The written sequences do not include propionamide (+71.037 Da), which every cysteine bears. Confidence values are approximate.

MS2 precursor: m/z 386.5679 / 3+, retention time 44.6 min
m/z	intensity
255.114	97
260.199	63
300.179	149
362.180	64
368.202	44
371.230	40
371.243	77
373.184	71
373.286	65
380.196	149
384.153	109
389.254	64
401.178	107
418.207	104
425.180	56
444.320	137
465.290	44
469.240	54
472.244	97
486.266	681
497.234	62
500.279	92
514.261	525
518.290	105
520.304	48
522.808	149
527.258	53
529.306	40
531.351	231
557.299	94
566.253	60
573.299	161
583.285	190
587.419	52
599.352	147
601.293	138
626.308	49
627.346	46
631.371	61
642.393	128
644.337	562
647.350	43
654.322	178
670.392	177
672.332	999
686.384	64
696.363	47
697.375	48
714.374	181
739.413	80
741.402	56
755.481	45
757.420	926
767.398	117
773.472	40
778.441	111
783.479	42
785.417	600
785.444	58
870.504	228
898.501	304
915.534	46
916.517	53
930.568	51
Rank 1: IDREISAILK
ID confidence: 99%
Other possibilities: n/a
Modifications: none
Chemical formula: C51H92N14O16
Error: +0.3 ppm
Intensity explained: 49%
Protein: Carboxymethylenebutenolidase homolog (CMBL, Q96DG6)
Order not fixed by the main ion series: L9-K10
Ions assigned: 260.20 = y_2 | 373.29 = y_3 | 444.32 = y_4 | 531.35 = y_5 | 773.47 = y_7 | 465.29 = y_8++ | 522.81 = y_9++ | 514.26 = b_4 | 627.35 = b_5 | 714.37 = b_6 | 785.42 = b_7 | 898.50 = b_8 | 755.48 = y_7-H2O | 497.23 = b_4-NH3 | 696.36 = b_6-H2O | 767.40 = b_7-H2O | 486.27 = a_4 | 599.35 = a_5 | 686.38 = a_6 | 757.42 = a_7 | 870.50 = a_8 | 401.18 = int(DRE)

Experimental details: This one is from Homo sapiens. Peptides were produced with trypsin as the protease. Instrument of acquisition: timsTOF Pro.